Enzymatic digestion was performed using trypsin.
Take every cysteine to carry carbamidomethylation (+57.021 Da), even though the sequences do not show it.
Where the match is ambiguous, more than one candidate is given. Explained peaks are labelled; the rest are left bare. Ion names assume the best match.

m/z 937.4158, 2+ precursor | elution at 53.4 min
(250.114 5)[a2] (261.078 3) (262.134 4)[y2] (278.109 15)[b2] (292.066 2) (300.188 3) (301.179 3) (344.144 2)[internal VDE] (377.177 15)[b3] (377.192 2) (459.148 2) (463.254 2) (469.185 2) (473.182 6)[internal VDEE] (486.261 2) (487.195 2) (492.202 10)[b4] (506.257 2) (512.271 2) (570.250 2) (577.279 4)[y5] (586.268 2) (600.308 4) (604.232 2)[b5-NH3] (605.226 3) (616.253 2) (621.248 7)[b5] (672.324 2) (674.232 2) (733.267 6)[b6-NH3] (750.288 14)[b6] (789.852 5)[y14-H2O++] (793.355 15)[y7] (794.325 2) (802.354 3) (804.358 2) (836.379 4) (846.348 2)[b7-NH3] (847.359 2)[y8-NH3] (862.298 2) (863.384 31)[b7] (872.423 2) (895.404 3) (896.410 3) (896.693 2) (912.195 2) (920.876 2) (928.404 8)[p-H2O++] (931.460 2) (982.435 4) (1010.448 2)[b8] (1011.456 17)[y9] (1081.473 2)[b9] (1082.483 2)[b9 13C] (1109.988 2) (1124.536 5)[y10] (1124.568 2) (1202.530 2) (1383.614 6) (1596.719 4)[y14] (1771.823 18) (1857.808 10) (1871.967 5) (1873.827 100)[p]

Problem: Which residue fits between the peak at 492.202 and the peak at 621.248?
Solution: The separation is 129.046, consistent with glutamate (E) at residue mass 129.043.

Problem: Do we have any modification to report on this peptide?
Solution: No reportable modification.

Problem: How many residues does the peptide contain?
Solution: A total of 16 residues.

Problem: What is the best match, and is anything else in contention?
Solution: NYVDEEIFATDDTVDK (very high)

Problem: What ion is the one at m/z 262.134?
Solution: The peak at m/z 262.134 is assigned to y2, which represents the last 2 residues (DK), charge 1+.

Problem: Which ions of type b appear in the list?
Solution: b2, b3, b4, b5, b6, b7, b8 and b9.

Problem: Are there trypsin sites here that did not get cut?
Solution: No.